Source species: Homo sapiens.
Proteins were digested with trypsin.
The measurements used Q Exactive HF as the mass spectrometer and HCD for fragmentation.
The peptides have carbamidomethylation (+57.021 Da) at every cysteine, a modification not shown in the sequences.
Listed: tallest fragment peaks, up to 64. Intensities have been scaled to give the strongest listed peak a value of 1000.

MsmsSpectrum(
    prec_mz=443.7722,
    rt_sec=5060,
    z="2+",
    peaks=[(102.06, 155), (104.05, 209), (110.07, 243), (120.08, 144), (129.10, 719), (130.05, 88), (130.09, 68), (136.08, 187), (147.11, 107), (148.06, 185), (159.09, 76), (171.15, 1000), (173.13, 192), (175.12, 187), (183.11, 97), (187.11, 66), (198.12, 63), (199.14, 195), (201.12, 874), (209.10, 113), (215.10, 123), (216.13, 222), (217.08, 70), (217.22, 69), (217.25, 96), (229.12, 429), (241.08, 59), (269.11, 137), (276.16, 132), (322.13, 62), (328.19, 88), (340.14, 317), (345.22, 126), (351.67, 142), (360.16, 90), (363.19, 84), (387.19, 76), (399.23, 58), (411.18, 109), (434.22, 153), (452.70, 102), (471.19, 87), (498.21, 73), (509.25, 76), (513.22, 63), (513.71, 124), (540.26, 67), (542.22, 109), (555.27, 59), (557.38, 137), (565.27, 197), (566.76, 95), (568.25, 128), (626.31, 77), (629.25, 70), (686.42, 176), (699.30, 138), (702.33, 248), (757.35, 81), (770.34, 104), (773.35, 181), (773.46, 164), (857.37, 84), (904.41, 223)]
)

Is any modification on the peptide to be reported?
Negative.

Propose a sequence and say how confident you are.
LSEIVGLR
Estimated confidence: 99%
Could also be: none found

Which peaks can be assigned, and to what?
201.12 is b2+, 173.13 is a2+, 175.12 is y1+, 686.42 is y6+, 102.06 is Imm-E, 557.38 is y5+, 345.22 is y3+, 183.11 is b2-H2O+
Probably co-isolated: VVDLMAHMASKE/3 at m/z 444.22, with 148.06 is y1+, 199.14 is b2+, 276.16 is y2+, 363.19 is y3+, 434.22 is y4+, 565.27 is y5+, 702.33 is y6+, 904.41 is y8+